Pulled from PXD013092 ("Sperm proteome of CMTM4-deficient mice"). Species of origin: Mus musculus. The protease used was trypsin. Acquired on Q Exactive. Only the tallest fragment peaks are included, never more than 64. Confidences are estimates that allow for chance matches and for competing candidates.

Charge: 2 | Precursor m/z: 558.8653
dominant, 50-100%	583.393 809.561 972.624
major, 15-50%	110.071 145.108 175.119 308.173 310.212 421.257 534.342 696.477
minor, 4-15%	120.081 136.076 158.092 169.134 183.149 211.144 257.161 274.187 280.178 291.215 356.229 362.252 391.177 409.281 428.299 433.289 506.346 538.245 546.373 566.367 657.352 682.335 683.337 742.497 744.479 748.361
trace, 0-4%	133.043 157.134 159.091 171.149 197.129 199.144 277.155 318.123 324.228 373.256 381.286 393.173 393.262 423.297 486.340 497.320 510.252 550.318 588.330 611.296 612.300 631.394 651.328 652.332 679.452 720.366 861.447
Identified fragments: y1 +R at 175.119; y2 +V at 274.187; y3 +V at 373.256; y4 +I at 486.340; y5 +P at 583.393; y6 +L at 696.477; y7 +L at 809.561; b1 +(itraq4)-Y at 308.173; b2 +L at 421.257; b3 +L at 534.342; b4 +P at 631.394; b5 +I at 744.479; y1-NH3 at 158.092; y2-NH3 at 257.161; y3-NH3 at 356.229; y5-NH3 at 566.367; y6-NH3 at 679.452; a1 at 280.178; a2 at 393.262; a3 at 506.346; int(VV-CO) at 171.149; int(LP-CO) at 183.149; int(VV) at 199.144; int(LP) at 211.144; int(PIV) at 310.212; int(LLP) at 324.228; int(PIVV) at 409.281; int(LPIV) at 423.297; imm Y at 136.076; intact tag at 145.108
Ranking:
1) (itraq4)-YLLPIVVR, high
Monoisotopic mass: 1115.7189 Da
Explained intensity: 63%
Backbone bonds with an ion: 7 of 7
Protein: Serine/threonine-protein phosphatase 4 regulatory subunit 1 (Ppp4r1, Q8K2V1)
Residues: 131-138